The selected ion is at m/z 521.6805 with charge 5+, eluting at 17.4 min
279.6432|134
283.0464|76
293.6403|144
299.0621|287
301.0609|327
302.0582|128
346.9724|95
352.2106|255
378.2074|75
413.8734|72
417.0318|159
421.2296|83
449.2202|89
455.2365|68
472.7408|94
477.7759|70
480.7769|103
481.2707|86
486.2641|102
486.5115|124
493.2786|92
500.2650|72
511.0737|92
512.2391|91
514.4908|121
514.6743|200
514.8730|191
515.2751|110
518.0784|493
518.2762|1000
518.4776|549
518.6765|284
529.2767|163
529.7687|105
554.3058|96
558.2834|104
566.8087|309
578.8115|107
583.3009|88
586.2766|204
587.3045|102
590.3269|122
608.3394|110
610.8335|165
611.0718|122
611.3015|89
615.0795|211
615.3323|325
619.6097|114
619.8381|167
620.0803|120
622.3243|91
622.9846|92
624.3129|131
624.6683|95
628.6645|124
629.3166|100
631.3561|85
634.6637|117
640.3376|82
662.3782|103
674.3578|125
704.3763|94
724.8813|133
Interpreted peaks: 590.3269 = y5+, 352.2106 = y6++ +L, 480.7769 = y8++ +KE, 566.8087 = y10++ +GD, 378.2074 = y10+++, 674.3578 = y12++ +SK, 724.8813 = y13++ +T, 554.3058 = y15+++ +LV, 449.2202 = b3+ +REY, 586.2766 = b4+ +H, 293.6403 = b4++, 472.7408 = b7++ +TEK, 529.2767 = b8++ +L, 578.8115 = b9++ +V, 629.3166 = b10++ +T, 634.6637 = b16+++, 529.7687 = y9-NH3++, 558.2834 = y10-NH3++, 622.3243 = y11-NH3++, 421.2296 = a3+, 518.0784 = p-H2O^5, 518.2762 = p-NH3^5, 486.2641 = int DKEL, 481.2707 = y8++ 13C, 518.4776 = p-NH3^5 13C, 518.6765 = p-NH3^5 13C2
Hits:
#1 REYHTEKLVTSKGDKELRTGKE 90%
PTMs: none | Elemental formula: C111H186N34O38 | Mass error: -0.2 ppm | Backbone bonds with an ion: 10 of 21 | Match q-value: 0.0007 | Source protein: Fibrinogen alpha chain (FGA, P02671) | Observed mass: 2603.366 Da

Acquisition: The sample was obtained from Homo sapiens. Sample details: material: blood serum; clinical group: healthy; extract: endogenous peptides (below 10 kDa ultrafiltrate, C18 desalted). These peptides were analyzed without prior protease digestion. These spectra were measured on Q Exactive HF.